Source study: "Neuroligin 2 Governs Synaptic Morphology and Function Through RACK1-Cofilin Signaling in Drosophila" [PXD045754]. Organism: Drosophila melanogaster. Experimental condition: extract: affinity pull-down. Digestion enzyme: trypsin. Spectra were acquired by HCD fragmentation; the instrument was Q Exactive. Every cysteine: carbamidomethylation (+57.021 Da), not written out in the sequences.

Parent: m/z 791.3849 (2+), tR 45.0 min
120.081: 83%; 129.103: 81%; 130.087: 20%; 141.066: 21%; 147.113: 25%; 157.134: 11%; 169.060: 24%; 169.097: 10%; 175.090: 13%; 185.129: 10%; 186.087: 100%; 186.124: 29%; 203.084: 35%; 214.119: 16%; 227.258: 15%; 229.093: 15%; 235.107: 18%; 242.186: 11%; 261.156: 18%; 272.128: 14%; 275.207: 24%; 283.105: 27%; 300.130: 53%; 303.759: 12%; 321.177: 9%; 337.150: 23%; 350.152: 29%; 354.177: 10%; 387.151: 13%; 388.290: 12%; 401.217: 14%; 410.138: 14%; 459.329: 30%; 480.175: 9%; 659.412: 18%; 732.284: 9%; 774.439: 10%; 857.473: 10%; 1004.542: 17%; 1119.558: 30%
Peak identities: 147.113: y1, 275.207: y2, 388.290: y3, 459.329: y4, 659.412: y6, 774.439: y7, 186.087: b2, 300.130: b3, 129.103: y1-H2O, 130.087: y1-NH3, 857.473: y8-CH4SO, 1004.542: y9-CH4SO, 169.060: b2-NH3, 283.105: b3-NH3, 157.134: internal-AL-CO, 185.129: internal-AL, 186.124: internal-NV-CO, 214.119: internal-NV, 229.093: internal-NN, 242.186: internal-LK, 387.151: internal-DAEA, 410.138: internal-DFM[+15.9949], 120.081: immonium F
Interpretation: ANNVDFM[+15.9949]DAEALKK 99%
Elemental formula: C67H108N18O24S
Theoretical neutral mass: 1580.7505 Da
Cleavages seen: 8 of 13
From protein: Large ribosomal subunit protein uL1 (RpL10Ab, Q9VTP4)
Protein positions: 79-92
Observed mass: 1580.755 Da
Order not shown by the fragments: A1-N2, V4-M7, A9-E10